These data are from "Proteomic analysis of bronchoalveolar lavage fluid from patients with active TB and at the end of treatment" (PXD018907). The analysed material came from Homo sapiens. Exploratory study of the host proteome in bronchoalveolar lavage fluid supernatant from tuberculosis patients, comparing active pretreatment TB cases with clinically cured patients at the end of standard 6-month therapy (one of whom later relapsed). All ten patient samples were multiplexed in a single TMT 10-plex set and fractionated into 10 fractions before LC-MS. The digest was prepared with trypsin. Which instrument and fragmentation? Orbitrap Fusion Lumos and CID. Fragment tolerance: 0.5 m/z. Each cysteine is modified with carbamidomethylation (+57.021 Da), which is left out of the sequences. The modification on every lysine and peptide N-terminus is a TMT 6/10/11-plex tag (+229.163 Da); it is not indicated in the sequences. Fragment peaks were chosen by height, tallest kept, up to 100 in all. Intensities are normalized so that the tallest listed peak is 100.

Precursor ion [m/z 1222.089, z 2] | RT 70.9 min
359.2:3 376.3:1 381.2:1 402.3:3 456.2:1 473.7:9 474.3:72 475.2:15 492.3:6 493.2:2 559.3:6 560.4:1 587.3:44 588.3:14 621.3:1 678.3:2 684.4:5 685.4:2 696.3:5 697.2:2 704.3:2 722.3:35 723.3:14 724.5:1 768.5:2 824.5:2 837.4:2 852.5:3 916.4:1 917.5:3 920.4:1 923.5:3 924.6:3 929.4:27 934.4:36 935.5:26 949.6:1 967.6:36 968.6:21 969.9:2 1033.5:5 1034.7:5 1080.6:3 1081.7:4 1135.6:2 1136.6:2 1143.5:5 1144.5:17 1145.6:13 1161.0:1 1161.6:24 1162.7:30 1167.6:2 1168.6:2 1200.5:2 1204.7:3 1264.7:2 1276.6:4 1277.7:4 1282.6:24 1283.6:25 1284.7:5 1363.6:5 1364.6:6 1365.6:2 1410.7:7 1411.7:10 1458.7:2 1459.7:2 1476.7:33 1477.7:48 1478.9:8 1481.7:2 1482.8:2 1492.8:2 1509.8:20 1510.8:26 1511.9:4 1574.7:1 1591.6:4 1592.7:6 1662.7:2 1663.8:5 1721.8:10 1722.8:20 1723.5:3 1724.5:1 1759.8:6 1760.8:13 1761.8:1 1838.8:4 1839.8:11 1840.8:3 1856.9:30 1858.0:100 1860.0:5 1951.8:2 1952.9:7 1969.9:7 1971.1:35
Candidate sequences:
1. EDIPPADLSDQVPDTESETR (firm, 99%)
Calculated monoisotopic mass: 2442.1601 Da | Explained intensity: 58% | Backbone bonds with an ion: 16 of 19 | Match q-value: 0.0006 | Source protein: Complement C3 (C3, P01024) | Precursor neutral mass: 2442.163 Da | Order taken from the database: S17-R20
Ions assigned: 492.3: y4; 621.3: y5; 722.3: y6; 837.4: y7; 934.4: y8; 1033.5: y9; 1161.6: y10; 1276.6: y11; 1363.6: y12; 1476.7: y13; 1591.6: y14; 1662.7: y15; 1759.8: y16; 1856.9: y17; 929.4: y17++; 1969.9: y18; 359.2: b1; 474.3: b2; 587.3: b3; 684.4: b4; 852.5: b6; 967.6: b7; 1080.6: b8; 1167.6: b9; 1282.6: b10; 1410.7: b11; 1509.8: b12; 1721.8: b14; 917.5: y8-NH3; 1143.5: y10-H2O; 1144.5: y10-NH3; 1459.7: y13-NH3; 1838.8: y17-H2O; 1839.8: y17-NH3; 1952.9: y18-NH3; 456.2: b2-H2O; 1492.8: b12-NH3; 559.3: a3; 493.2: y4 iso1; 588.3: b3 iso1; 685.4: b4 iso1; 723.3: y6 iso1; 935.5: y8 iso1; 968.6: b7 iso1; 1145.6: y10-NH3 iso1; 1364.6: y12 iso1; 1840.8: y17-NH3 iso1